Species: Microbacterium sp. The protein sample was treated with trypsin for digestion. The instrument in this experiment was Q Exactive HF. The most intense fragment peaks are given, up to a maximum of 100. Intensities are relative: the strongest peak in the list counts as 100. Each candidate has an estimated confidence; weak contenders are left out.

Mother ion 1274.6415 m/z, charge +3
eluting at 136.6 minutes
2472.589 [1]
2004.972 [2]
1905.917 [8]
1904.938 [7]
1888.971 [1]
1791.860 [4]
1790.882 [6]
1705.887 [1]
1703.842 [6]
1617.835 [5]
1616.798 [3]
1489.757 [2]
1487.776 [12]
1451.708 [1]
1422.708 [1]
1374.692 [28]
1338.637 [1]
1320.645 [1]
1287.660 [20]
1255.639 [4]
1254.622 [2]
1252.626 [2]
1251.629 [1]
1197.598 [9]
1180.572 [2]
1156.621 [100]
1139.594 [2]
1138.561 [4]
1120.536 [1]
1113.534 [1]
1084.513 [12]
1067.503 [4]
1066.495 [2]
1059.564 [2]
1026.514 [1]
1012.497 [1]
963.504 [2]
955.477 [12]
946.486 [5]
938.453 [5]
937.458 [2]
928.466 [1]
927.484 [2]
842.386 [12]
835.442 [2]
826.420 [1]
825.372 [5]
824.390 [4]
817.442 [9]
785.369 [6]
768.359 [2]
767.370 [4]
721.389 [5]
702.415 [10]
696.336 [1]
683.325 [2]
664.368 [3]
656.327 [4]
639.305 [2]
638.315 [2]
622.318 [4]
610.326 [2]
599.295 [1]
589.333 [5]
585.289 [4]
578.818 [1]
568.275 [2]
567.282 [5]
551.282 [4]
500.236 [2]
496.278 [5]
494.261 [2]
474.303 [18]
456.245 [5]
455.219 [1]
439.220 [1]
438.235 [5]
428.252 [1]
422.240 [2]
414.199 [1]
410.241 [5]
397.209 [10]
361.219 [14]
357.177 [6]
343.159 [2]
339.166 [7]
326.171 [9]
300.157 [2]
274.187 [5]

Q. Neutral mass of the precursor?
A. The m/z less the proton mass (1.00728), all multiplied by 3, is 3820.903 Da.

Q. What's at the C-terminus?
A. R (arginine).

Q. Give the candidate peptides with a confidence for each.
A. {"ELNVEAEGIEIGPAPVEAVNSSELSMPIEDLDLSVR": "99%"}

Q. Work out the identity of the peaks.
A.
  274.187 y2
  300.157 VEA internal
  326.171 PVE internal
  339.166 b3-18
  343.159 NVE internal
  357.177 b3
  361.219 y3
  397.209 EIGP internal
  414.199 NVEA internal
  428.252 a4
  438.235 b4-18
  439.220 b4-17
  456.245 b4
  474.303 y4
  494.261 PAPVE internal
  496.278 PVEAV internal
  567.282 b5-18
  578.818 y10(2+)
  585.289 b5
  589.333 y5
  638.315 b6-18
  639.305 b6-17
  656.327 b6
  683.325 PIEDLD internal
  702.415 y6
  785.369 b7
  817.442 y7
  825.372 b8-17
  842.386 b8
  927.484 a9
  928.466 y8-18
  937.458 b9-18
  938.453 b9-17
  946.486 y8
  955.477 b9
  1059.564 y9
  1066.495 b10-18
  1084.513 b10
  1139.594 y10-17
  1156.621 y10
  1180.572 b11-17
  1197.598 b11
  1254.622 b12
  1287.660 y11
  1374.692 y12
  1422.708 b14
  1487.776 y13
  1703.842 y15
  1790.882 y16
  1904.938 y17